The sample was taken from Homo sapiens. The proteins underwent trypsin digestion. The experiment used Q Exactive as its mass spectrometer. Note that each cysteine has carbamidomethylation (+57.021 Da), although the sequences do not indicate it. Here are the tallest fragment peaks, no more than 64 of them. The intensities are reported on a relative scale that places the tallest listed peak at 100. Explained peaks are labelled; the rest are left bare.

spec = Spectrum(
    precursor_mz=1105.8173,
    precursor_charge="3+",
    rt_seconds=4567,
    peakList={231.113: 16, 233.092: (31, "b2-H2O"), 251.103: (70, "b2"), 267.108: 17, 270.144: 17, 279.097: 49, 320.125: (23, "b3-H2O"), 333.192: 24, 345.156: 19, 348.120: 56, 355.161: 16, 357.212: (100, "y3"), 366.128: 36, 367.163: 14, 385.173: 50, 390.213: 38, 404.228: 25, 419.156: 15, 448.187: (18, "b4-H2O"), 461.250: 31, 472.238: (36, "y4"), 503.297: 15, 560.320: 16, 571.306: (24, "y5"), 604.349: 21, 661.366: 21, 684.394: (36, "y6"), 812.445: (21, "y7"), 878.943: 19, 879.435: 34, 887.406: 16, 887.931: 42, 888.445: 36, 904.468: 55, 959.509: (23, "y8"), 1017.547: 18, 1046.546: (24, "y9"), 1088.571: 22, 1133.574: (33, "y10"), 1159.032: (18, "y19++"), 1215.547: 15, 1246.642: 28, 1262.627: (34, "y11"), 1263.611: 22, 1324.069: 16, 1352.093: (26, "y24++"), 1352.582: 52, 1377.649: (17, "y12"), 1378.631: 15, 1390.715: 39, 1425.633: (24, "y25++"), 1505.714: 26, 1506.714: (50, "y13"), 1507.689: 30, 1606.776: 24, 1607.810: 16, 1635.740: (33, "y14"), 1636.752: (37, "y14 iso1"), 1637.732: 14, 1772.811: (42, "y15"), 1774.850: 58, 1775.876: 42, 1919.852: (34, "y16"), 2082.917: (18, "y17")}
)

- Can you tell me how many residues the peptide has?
  29 residues long.

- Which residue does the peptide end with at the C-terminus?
  That is arginine (R).

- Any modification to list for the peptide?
  Yes, namely a heavy SILAC label on R29.

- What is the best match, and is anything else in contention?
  {"YSSQFGGGSQYAYFHEEDESSFQLVDTAR[Label:13C(6)15N(4)]": "99%"}